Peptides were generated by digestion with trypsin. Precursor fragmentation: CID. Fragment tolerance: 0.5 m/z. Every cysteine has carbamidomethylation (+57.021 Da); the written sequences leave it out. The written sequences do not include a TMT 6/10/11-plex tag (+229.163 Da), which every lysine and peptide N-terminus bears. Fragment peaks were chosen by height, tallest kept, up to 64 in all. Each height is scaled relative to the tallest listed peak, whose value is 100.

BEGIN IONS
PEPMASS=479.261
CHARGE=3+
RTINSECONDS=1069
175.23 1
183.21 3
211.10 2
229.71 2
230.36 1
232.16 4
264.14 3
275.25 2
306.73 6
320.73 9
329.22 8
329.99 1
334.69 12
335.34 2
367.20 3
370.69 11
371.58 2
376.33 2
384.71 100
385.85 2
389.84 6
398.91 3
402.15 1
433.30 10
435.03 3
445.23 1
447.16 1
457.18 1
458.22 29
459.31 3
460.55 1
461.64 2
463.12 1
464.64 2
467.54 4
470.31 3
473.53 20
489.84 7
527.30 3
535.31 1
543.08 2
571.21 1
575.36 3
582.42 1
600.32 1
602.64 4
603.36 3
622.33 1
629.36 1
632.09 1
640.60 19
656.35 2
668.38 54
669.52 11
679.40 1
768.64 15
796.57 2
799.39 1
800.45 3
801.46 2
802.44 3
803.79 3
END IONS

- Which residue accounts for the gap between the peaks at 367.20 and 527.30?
  The gap equals 160.10 and corresponds to cysteine (C) with carbamidomethylation, which has a residue mass of 160.03.

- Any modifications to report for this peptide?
  No modifications to list.

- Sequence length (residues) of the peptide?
  Number of residues: 10.

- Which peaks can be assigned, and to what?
  - 384.71: b4++
- 668.38: y6+
- 458.22: y4+
- 473.53: p-H2O+++
- 334.69: y6++
- 669.52: y6+ 13C
- 433.30: b5++
- 320.73: b3++
- 489.84: b6++
- 232.16: y2+
- 367.20: b1+
- 459.31: y4+ 13C
- 527.30: b2+
- 264.14: b2++
- 398.91: y7++
- 796.57: y7+
- 229.71: y4++

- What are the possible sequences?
  1. HCLQPLPEGR (confidence 99%)

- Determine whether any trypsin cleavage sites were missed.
  None were missed.